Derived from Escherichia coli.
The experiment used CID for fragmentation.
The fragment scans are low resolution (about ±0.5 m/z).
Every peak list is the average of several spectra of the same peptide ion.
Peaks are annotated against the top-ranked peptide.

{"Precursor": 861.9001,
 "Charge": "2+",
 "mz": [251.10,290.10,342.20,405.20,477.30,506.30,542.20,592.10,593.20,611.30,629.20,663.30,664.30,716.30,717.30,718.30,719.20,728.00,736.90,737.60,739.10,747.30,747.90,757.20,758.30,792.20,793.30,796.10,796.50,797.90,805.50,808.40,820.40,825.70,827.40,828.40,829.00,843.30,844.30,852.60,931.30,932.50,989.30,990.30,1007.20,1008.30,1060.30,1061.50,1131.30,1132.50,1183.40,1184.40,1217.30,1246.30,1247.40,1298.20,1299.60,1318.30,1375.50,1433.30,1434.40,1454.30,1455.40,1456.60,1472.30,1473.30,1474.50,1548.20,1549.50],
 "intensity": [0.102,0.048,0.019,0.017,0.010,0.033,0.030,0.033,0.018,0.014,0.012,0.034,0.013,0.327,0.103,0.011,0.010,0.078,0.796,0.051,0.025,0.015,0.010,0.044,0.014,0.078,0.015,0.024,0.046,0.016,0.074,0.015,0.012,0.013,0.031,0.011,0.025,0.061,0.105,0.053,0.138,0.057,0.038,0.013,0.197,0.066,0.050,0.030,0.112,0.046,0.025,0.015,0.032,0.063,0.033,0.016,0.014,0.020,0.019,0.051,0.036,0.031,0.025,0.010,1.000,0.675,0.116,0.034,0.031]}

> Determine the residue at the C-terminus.
Arginine, i.e. R.

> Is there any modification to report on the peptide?
None to report.

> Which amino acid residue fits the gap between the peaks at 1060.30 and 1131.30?
The observed gap, 71.00, agrees with the residue mass of alanine (A), 71.04.

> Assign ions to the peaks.
290.10 -> y2 +DR, 506.30 -> y4 +TD, 716.30 -> y6 +PL, 844.30 -> y7 +Q, 931.30 -> y8 +S, 1060.30 -> y9 +E, 1131.30 -> y10 +A, 1246.30 -> y11 +D, 1472.30 -> y13 +PE, 736.90 -> y13++, 251.10 -> b2 +LH, 592.10 -> b5 +PED, 663.30 -> b6 +A, 792.20 -> b7 +E, 1007.20 -> b9 +SQ, 1217.30 -> b11 +PL, 1433.30 -> b13 +TD, 989.30 -> b9-H2O, 664.30 -> b6 M+1, 717.30 -> y6 M+1, 793.30 -> b7 M+1, 1008.30 -> b9 M+1, 1061.50 -> y9 M+1, 1132.50 -> y10 M+1, 1247.40 -> y11 M+1, 1434.40 -> b13 M+1, 1473.30 -> y13 M+1

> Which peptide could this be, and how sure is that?
LHPEDAESQPLTDDR
Estimated probability: 99%